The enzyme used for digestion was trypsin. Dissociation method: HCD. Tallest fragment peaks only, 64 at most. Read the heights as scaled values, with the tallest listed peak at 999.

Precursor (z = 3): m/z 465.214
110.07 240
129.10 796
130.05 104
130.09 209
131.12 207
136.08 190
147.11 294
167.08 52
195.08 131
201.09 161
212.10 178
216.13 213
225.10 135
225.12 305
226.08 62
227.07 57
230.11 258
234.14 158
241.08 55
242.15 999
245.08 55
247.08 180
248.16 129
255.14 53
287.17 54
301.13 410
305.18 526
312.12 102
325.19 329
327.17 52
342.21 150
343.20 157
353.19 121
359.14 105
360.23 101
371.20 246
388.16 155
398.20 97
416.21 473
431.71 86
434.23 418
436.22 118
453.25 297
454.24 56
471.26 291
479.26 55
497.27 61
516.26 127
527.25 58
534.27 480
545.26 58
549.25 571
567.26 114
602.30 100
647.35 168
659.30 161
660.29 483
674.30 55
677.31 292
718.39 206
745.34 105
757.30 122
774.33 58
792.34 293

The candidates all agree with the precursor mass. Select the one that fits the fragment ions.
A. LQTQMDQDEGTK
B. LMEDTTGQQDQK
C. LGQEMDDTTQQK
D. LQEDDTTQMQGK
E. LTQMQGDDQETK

A, i.e. LQTQMDQDEGTK.

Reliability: almost certain, 99%
Annotated peaks: 129.10 = y1-H2O, 130.09 = y1-NH3, 147.11 = y1, 212.10 = int(QT-H2O), 225.12 = b2-NH3, 227.07 = int(DE-H2O), 230.11 = int(QT), 242.15 = b2, 245.08 = int(DE), 247.08 = int(MD), 248.16 = y2, 287.17 = y3-H2O, 305.18 = y3, 325.19 = b3-H2O, 343.20 = b3, 388.16 = y7-NH3++, 416.21 = y4-H2O, 434.23 = y4, 453.25 = b4-H2O, 471.26 = b4, 549.25 = y5, 602.30 = b5, 659.30 = y6-H2O, 660.29 = y6-NH3, 677.31 = y6, 774.33 = y7-H2O, 792.34 = y7